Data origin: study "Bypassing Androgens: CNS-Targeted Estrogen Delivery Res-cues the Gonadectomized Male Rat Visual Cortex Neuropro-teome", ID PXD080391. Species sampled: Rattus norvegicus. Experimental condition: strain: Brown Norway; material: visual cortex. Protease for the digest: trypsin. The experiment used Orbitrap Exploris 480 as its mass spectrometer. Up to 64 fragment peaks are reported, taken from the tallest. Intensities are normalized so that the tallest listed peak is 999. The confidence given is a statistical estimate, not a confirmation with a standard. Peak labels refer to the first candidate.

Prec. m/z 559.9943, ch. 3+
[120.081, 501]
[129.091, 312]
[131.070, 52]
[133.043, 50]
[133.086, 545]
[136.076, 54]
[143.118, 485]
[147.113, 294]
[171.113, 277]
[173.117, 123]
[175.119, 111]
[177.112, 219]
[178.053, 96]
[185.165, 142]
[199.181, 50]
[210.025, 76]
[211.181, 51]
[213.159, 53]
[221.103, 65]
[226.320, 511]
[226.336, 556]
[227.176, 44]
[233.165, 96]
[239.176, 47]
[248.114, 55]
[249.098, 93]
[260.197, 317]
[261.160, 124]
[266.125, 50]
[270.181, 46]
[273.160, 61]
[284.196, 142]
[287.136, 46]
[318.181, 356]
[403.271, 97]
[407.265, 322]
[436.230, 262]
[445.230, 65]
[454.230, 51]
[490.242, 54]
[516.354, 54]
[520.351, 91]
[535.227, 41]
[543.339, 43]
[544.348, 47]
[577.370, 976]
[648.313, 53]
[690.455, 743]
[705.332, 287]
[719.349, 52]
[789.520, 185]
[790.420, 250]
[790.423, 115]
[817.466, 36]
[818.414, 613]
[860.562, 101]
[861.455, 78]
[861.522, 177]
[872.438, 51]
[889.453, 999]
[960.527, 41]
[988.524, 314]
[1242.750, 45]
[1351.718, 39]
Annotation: imm F 120.081, a2 143.118, y1 147.113, b2 171.113, internal-VL-CO 185.165, internal-VL 213.159, internal-IF-CO 233.165, y2 260.197, internal-IF 261.160, internal-QH 266.125, internal-VLG 270.181, internal-LAV 284.196, internal-GIF 318.181, y3 407.265, b4 436.230, b9++ 445.230, internal-PDGLA 454.230, y4 520.351, y5 577.370, b6 648.313, y6 690.455, b7 705.332, y7 789.520, a8 790.420, b8 818.414, y8 860.562, a9 861.455, b9 889.453, a10 960.527, b10 988.524, y12 1242.750
Peptide call: AVQHPDGLAVLGIFLK
Probability: 99%
Modified residues: none | Precursor mass error: -0.2 ppm | Share of listed intensity explained: 68% | Bond coverage: 12 of 15 | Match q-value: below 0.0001 | Species: Rattus norvegicus